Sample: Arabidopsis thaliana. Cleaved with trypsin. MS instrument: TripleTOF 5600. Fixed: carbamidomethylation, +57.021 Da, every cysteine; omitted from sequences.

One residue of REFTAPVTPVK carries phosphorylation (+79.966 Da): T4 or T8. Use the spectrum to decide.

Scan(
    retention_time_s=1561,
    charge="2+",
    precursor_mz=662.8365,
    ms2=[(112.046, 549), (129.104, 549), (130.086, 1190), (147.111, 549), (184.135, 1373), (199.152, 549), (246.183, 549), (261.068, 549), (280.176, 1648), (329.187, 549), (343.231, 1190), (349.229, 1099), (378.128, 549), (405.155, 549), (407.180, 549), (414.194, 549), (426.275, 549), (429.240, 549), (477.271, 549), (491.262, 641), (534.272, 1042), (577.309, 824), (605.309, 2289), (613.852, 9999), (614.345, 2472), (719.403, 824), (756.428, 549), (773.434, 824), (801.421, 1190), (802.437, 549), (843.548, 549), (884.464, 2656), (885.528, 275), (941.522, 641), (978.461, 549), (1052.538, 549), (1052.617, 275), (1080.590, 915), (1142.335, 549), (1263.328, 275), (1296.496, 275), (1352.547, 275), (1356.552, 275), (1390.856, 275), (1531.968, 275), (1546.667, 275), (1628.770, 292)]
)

Localized to T8: REFTAPVT[Phospho]PVK. Putting the modification on T8 matches b4 at 534.272, b5 at 605.309 and b7 at 801.421; putting it on T4 does not.

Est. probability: 99%
Labelled peaks: {"y1-H2O": 129.104, "y1-NH3": 130.086, "y1": 147.111, "y2": 246.183, "y3": 343.231, "y4-H3PO4": 426.275, "b9-H3PO4++": 491.262, "b4": 534.272, "a5": 577.309, "b5": 605.309, "parent-H3PO4++": 613.852, "a7": 773.434, "b7": 801.421, "b8-H3PO4": 884.464, "b10-H3PO4": 1080.590}